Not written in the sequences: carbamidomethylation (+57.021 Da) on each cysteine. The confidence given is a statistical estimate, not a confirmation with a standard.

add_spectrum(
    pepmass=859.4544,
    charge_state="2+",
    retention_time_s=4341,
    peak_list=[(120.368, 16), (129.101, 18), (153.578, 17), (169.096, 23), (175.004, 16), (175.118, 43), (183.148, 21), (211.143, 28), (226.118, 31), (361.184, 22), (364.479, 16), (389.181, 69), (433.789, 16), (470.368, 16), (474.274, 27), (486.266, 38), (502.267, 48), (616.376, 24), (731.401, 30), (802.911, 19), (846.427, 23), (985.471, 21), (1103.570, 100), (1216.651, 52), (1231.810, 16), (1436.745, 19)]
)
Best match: IPAGYIGTVDDTVAAVR [firm, 99%]
PTMs: none
Chemical formula: C76H124N20O25
Matched intensity: 69%
Source protein: 3-oxoacyl-(Acyl-carrier-protein) reductase (fabG, A0A0K2GHN6)
Precursor neutral mass: 1716.894 Da
Labelled peaks:
- int. PA, 169.096
- y1, 175.118
- a2, 183.148
- b2, 211.143
- int. PAG, 226.118
- int. PAGY, 389.181
- b5, 502.267
- y6, 616.376
- y7, 731.401
- y16++, 802.911
- y8, 846.427
- y11, 1103.570
- y12, 1216.651
- y14, 1436.745

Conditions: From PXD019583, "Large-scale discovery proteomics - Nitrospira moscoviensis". The sample was prepared from Nitrospira moscoviensis. Sample details: run type: fraction series; strain: M-1; genome: NZ_CP011801.1; material: cells; medium: NOB mineral salts medium with nitrite; setting: membrane bioreactor, steady state; extract: soluble protein fraction, high pH reversed-phase fractionated; fraction: high pH fraction 8. Digestion: trypsin. Analysis was carried out on Q Exactive.